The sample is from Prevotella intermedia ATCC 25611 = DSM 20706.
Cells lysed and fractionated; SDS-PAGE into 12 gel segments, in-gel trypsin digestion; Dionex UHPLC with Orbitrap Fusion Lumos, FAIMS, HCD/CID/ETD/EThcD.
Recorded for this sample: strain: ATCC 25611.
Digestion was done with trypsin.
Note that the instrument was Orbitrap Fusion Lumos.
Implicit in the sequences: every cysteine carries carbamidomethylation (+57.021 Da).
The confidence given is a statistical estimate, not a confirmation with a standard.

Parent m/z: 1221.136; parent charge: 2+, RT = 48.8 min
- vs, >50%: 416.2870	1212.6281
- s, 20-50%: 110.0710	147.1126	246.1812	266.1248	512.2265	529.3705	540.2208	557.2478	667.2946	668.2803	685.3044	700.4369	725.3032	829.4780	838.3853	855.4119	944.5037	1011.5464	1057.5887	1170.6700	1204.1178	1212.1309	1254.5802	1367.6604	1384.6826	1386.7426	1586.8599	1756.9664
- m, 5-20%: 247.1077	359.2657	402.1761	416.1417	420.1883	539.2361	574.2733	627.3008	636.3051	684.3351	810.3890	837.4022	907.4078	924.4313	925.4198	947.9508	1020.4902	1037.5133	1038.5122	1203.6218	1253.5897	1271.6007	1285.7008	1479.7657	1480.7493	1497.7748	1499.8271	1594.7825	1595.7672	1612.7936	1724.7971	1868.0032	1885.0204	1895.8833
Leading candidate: QYQHQGLSLTDLIDEGNIGLVK (0.99)
Mods: none
Formula: C107H173N29O36
Calculated monoisotopic mass: 2440.2598 Da
Intensity explained: 91%
Bond coverage: 17 of 21
Taxon: Prevotella intermedia
Measured neutral mass: 2440.257 Da
Order not fixed by the main ion series: Q1-Q3, G6-L7, G16-N17
Matched peaks:
- y1, 147.1126
- y2, 246.1812
- y3, 359.2657
- y4, 416.2870
- y5, 529.3705
- y7, 700.4369
- y8, 829.4780
- y9, 944.5037
- y10, 1057.5887
- y11, 1170.6700
- y12, 1285.7008
- y13, 1386.7426
- y14, 1499.8271
- y15, 1586.8599
- y17, 1756.9664
- y18, 1885.0204
- y19++, 1011.5464
- b3, 420.1883
- b4, 557.2478
- b5, 685.3044
- b7, 855.4119
- b11, 1271.6007
- b11++, 636.3051
- b12, 1384.6826
- b13, 1497.7748
- b14, 1612.7936
- y18-NH3, 1868.0032
- b3-H2O, 402.1761
- b4-H2O, 539.2361
- b4-NH3, 540.2208
- b5-H2O, 667.2946
- b5-NH3, 668.2803
- b6-NH3, 725.3032
- b7-H2O, 837.4022
- b7-NH3, 838.3853
- b8-H2O, 924.4313
- b8-NH3, 925.4198
- b9-H2O, 1037.5133
- b11-H2O, 1253.5897
- b11-NH3, 1254.5802
- b11-H2O++, 627.3008
- b12-NH3, 1367.6604
- b12-NH3++, 684.3351
- b13-H2O, 1479.7657
- b13-NH3, 1480.7493
- b14-H2O, 1594.7825
- b14-NH3, 1595.7672
- b15-NH3, 1724.7971
- b17-NH3, 1895.8833
- b17-H2O++, 947.9508
- precursor-H2O++, 1212.1309
- precursor-NH3++, 1212.6281
- internal QH, 266.1248
- internal DEGN, 416.1417
- imm H, 110.0710
- b9-H2O M+1, 1038.5122